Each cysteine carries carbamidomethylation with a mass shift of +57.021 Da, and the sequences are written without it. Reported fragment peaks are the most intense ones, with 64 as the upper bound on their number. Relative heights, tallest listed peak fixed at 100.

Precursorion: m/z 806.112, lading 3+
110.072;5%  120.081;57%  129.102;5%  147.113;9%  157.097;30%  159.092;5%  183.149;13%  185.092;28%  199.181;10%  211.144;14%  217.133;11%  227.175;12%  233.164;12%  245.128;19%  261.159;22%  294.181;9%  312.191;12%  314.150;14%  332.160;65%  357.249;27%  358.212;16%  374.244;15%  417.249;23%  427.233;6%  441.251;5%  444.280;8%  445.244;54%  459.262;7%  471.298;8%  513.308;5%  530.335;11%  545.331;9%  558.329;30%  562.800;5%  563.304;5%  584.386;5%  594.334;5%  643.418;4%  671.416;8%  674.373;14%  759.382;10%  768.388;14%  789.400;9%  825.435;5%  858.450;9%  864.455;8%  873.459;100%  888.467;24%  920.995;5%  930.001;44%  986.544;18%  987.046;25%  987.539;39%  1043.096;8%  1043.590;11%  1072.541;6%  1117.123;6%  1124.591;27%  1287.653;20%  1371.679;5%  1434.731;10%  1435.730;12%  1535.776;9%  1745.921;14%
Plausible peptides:
  SPFLILPLTFYHVVDETSPLK 99%
Protein: ATP-sensitive inward rectifier potassium channel 10 (KCNJ10, P78508)
Residues: 246-266
Protein's organism: Homo sapiens
Measured neutral mass: 2415.314 Da
Peak assignments: imm H = 110.072, imm F = 120.081, y1-18 = 129.102, y1 = 147.113, a2 = 157.097, internal-LP-28 = 183.149, b2 = 185.092, internal-LI-28 = 199.181, internal-LP = 211.144, internal-PF-28 = 217.133, internal-LI = 227.175, internal-FL-28 = 233.164, internal-PF = 245.128, internal-FL = 261.159, internal-PLT-18 = 294.181, internal-PLT = 312.191, b3-18 = 314.150, b3 = 332.160, y3 = 357.249, internal-PFL = 358.212, internal-FLI = 374.244, a4 = 417.249, b4-18 = 427.233, y4 = 444.280, b4 = 445.244, internal-PLTF = 459.262, internal-PFLI = 471.298, a5 = 530.335, y5 = 545.331, b5 = 558.329, y10^2 = 562.800, y10^2 13C = 563.304, a6 = 643.418, b6 = 671.416, y6 = 674.373, y13-18^2 = 759.382, y13^2 = 768.388, y7 = 789.400, y15-18^2 = 864.455, y15^2 = 873.459, y8 = 888.467, y16-18^2 = 920.995, y16^2 = 930.001, y17^2 = 986.544, y17^2 13C = 987.046, y9 = 987.539, y10 = 1124.591, y11 = 1287.653, y12 = 1434.731, y12 13C = 1435.730, y13 = 1535.776, y15 = 1745.921

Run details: The specimen is from Homo sapiens. Fragmentation was carried out by HCD.